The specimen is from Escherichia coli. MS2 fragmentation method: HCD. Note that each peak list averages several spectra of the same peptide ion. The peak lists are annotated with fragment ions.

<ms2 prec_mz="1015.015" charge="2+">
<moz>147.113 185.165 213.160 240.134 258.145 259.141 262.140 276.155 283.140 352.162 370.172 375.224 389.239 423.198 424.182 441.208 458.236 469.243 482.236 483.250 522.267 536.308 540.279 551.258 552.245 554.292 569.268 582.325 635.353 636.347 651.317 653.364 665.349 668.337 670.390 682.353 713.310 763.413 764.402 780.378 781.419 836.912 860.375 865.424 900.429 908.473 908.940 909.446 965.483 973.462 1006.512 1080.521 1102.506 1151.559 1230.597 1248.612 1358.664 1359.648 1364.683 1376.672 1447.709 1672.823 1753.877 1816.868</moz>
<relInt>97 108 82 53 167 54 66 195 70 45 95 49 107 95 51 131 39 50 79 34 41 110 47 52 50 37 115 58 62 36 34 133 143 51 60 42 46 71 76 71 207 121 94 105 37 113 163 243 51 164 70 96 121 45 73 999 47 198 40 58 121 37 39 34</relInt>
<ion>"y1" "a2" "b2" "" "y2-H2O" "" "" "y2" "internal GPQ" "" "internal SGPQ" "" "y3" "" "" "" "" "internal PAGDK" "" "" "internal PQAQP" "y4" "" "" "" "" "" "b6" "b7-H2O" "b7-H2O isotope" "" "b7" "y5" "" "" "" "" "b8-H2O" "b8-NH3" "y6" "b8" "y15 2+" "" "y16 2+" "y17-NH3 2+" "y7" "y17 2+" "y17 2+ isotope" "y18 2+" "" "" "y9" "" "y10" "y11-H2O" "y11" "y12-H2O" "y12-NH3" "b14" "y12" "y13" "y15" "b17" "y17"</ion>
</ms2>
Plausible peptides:
1. VLSGPQAQPAGDKDEFIEK: high, 99%
Modifications: none
Matched intensity: 73%
Backbone bonds with an ion: 16 of 18